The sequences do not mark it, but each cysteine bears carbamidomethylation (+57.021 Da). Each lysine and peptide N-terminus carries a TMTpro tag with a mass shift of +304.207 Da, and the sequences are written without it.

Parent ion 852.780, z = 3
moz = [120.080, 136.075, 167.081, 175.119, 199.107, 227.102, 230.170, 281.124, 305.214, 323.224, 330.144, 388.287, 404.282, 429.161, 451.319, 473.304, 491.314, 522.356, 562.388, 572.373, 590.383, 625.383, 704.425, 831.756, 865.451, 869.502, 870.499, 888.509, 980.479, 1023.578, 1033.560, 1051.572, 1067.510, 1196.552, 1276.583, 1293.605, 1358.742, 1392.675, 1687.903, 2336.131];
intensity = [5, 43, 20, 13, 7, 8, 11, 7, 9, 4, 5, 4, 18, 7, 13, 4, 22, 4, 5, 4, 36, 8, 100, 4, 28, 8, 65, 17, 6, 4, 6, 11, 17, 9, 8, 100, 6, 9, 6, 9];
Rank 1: VSVNPSYLVPESDYTNNVVR
Confidence: confident
Other contenders: none in contention
PTMs: only the fixed ones | Chemical formula: C107[13C]7H179N27[15N]2O37 | Calculated monoisotopic mass: 2555.3192 Da | Backbone bonds with an ion: 13 of 19 | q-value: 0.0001 | From protein: Protein-lysine 6-oxidase (Lox, P28301) | Residues: 372-391 | Order not fixed by the main ion series: P5-S6, Y14-V19
Identified fragments: 136.075 Y immonium, 175.119 y1, 199.107 int PE-CO, 227.102 int PE, 305.214 tag ion, 404.282 b1, 429.161 int PESD, 473.304 b2-H2O, 491.314 b2, 562.388 a3, 572.373 b3-H2O, 590.383 b3, 704.425 b4, 865.451 y7, 870.499 b6-H2O, 888.509 b6, 980.479 y8, 1023.578 a7, 1033.560 b7-H2O, 1051.572 b7, 1067.510 y9, 1196.552 y10, 1276.583 y11-NH3, 1293.605 y11, 1392.675 y12
Likely co-fragmented peptide: KESFEETLDPFSSK [z=3] - 451.319 y1, 625.383 y3, 869.502 y5, 1358.742 b6, 1687.903 b9

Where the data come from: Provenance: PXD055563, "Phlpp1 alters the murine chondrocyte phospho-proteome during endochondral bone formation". This one is from Mus musculus. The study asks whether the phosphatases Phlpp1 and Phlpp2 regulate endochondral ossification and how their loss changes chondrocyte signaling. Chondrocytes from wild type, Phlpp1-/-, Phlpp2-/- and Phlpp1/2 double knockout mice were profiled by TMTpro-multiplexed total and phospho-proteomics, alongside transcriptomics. Protease used: trypsin. Analysis was carried out on Orbitrap Fusion Lumos.